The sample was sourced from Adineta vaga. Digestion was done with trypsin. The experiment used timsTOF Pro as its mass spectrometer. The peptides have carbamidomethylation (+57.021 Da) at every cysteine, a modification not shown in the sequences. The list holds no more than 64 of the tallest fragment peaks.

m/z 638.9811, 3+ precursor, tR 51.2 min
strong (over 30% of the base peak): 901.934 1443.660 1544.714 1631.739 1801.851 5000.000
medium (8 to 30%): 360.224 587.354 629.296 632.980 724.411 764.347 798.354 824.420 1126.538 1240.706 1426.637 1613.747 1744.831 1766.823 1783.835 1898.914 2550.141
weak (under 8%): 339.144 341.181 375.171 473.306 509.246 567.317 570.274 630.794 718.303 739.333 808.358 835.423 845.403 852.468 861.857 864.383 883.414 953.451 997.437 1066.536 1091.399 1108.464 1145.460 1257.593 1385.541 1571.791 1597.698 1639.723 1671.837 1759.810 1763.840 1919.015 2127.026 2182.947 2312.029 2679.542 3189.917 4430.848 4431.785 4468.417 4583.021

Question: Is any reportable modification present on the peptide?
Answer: The answer is no.

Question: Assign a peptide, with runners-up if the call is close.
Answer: LGLSTWMCNQHNIVNK [very strong]

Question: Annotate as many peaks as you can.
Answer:
360.224: y(3)+
473.306: y(4)+
587.354: y(5)+
629.296: y(10)++
632.980: precursor-H2O+++
724.411: y(6)+
764.347: y(12)-NH3++
852.468: y(7)+
1126.538: y(9)+
1257.593: y(10)+
1426.637: y(11)-NH3+
1443.660: y(11)+
1544.714: y(12)+
1613.747: y(13)-H2O+
1631.739: y(13)+
1744.831: y(14)+
1783.835: y(15)-H2O+
1801.851: y(15)+

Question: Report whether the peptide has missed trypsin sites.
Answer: Missed cleavages: none.

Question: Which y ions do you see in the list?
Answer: y3, y4, y5, y6, y7, y9, y10, y11, y12, y13, y14 and y15.

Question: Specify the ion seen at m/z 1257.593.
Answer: You are looking at y(10)+ at m/z 1257.593, which corresponds to the last 10 residues (MCNQHNIVNK), charge 1+.

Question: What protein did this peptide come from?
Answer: Sulfhydryl oxidase (EDS130_LOCUS21579, A0A813VJY0, Adineta ricciae), residues 166 to 181 (shared; other genes: 5).